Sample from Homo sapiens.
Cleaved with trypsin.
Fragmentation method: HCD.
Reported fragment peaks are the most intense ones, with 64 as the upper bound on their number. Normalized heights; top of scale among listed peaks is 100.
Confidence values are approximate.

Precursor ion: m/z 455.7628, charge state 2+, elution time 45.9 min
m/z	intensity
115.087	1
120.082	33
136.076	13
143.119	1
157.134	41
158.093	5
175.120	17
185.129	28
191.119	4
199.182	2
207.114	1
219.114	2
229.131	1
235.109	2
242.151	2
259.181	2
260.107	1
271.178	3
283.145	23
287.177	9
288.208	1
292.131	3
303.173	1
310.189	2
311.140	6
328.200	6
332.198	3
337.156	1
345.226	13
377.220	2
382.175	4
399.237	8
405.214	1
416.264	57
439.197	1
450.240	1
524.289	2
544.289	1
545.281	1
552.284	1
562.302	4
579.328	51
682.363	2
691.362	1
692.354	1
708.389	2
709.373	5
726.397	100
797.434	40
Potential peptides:
- IAFYAGLR | 0.99
Elemental formula: C44H67N11O10
Calculated monoisotopic mass: 909.5072 Da
Protein's organism: Homo sapiens
Neutral mass: 909.511 Da
What each peak is: 726.397: y6, 416.264: y4, 579.328: y5, 157.134: a2, 797.434: y7, 120.082: Imm-F, 185.129: b2, 283.145: FY-CO internal, 175.120: y1, 345.226: y3, 136.076: Imm-Y, 399.237: y4-NH3, 328.200: y3-NH3, 311.140: FY internal, 709.373: y6-NH3, 158.093: y1-NH3, 562.302: y5-NH3, 382.175: AFY internal, 191.119: AF-CO internal, 332.198: b3, 292.131: YAG internal, 271.178: y2-NH3, 219.114: AF internal, 235.109: YA internal, 242.151: AGL internal, 207.114: YA-CO internal, 405.214: YAGL internal, 439.197: FYAG internal, 288.208: y2